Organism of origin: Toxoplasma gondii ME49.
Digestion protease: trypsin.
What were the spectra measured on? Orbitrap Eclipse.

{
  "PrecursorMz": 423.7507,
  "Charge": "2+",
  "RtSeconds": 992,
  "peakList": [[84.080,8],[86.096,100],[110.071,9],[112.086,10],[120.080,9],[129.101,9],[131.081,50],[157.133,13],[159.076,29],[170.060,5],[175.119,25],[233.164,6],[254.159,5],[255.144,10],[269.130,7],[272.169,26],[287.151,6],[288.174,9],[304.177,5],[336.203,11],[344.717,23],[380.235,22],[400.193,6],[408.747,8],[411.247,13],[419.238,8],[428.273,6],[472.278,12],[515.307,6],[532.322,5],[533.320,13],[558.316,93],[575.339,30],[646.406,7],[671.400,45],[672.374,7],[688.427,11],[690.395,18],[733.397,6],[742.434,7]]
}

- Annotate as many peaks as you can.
  y1 +R = 175.119 | y2 +P = 272.169 | y3 +R = 428.273 | y5 +IF = 688.427 | y5(2+) = 344.717 | y6(2+) +A = 380.235 | b2 +SA = 159.076 | b5 +IFR = 575.339 | b5(2+) = 288.174 | b6 +P = 672.374 | y2-18 = 254.159 | y2-17 = 255.144 | y3-17 = 411.247 | y4-17 = 558.316 | y5-17 = 671.400 | y5-17(2+) = 336.203 | y6-17 = 742.434 | a2 = 131.081 | int. FR = 304.177 | imm(L/I) = 86.096 | imm(R-17) = 112.086 | imm(F) = 120.080

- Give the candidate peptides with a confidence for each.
  SAIFRPR (near certain)

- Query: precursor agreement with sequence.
  The expected m/z is 423.7509, making the error -0.4 ppm.